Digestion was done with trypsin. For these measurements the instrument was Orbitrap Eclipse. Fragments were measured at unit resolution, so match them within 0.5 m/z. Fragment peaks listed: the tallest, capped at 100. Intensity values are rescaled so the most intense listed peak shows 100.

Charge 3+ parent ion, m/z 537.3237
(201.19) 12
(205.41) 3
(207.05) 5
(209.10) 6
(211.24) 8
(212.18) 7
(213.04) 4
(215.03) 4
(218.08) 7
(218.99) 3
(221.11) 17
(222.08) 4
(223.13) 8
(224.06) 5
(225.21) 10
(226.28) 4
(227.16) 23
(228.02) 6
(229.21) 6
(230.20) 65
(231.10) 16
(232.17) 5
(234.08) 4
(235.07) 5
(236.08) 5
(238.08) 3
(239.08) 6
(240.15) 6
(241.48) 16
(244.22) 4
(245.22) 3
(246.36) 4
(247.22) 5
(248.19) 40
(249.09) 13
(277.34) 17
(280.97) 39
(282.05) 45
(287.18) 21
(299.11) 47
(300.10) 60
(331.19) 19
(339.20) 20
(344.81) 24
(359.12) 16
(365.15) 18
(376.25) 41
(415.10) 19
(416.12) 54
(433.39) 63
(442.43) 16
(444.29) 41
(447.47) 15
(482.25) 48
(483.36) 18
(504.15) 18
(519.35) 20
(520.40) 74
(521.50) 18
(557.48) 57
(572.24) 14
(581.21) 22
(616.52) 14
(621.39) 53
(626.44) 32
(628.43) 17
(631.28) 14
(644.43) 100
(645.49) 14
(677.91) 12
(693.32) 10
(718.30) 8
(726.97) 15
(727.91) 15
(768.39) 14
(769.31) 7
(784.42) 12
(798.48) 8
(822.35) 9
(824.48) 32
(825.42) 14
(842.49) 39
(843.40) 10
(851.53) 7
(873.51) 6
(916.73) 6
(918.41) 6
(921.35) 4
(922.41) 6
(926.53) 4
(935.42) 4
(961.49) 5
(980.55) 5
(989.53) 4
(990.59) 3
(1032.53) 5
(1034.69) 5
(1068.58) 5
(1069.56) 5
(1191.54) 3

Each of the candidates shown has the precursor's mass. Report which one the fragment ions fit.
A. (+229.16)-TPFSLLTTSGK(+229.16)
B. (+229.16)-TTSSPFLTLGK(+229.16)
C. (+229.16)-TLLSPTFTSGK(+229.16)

C, (+229.16)-TLLSPTFTSGK(+229.16). b and y ion matches: 6 for A, 4 for B and 12 for C.

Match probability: 0.99
Labelled peaks:
| m/z | ion |
|---|---|
| 376.25 | y1 |
| 433.39 | y2 |
| 520.40 | y3 |
| 621.39 | y4 |
| 768.39 | y5 |
| 331.19 | b1 |
| 444.29 | b2 |
| 557.48 | b3 |
| 644.43 | b4 |
| 842.49 | b6 |
| 989.53 | b7 |
| 851.53 | y6-H2O |
| 626.44 | b4-H2O |
| 824.48 | b6-H2O |
| 521.50 | y3 M+1 |
| 645.49 | b4 M+1 |
| 769.31 | y5 M+1 |
| 825.42 | b6-H2O M+1 |
| 843.40 | b6 M+1 |
| 990.59 | b7 M+1 |